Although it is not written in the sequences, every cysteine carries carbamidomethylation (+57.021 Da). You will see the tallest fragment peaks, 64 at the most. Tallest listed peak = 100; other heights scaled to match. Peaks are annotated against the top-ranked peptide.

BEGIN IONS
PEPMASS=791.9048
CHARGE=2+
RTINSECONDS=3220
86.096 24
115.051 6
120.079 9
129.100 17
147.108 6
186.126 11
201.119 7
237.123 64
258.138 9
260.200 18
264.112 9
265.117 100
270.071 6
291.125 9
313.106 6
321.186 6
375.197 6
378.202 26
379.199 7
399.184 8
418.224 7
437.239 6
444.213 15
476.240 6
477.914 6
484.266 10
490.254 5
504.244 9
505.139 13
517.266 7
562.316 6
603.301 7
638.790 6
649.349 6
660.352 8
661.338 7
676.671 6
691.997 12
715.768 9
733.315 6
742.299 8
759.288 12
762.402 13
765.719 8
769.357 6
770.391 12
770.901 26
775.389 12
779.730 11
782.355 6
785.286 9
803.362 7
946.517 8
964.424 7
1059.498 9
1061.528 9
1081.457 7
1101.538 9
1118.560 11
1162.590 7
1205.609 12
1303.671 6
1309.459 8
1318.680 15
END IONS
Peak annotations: 260.200 is y(2)+ +IK, 490.254 is y(4)+ +DD, 762.402 is y(6)+ +TK(+43.01), 946.517 is y(8)+ +AL, 1061.528 is y(9)+ +D, 1118.560 is y(10)+ +G, 1205.609 is y(11)+ +S, 603.301 is y(11)++, 1318.680 is y(12)+ +I, 265.117 is b(2)+ +TY, 378.202 is b(3)+ +I, 1101.538 is y(10)-NH3+, 504.244 is b(5)-H2O+, 237.123 is a(2)+, 86.096 is imm. L/I
Rank 1: TYISGDALTK(+43.01)DDIK
P(correct): 90%
Modified residues: carbamylation on K10 | Error: +4.1 ppm | Matched intensity: 44% | Protein: Elongation factor 1-beta 1 (L484_022530, W9R533) | Protein positions: 25-38 | Precursor neutral mass: 1581.795 Da | Order not fixed by the main ion series: T1-Y2, A7-L8, T9-K10, I13-K14

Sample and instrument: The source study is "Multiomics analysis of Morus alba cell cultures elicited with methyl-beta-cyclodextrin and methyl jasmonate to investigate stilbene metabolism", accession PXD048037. The sample material stems from Morus alba. The proteins had been digested by trypsin. MS2 spectra: CID, acquired on 6550 iFunnel Q-TOF LC/MS.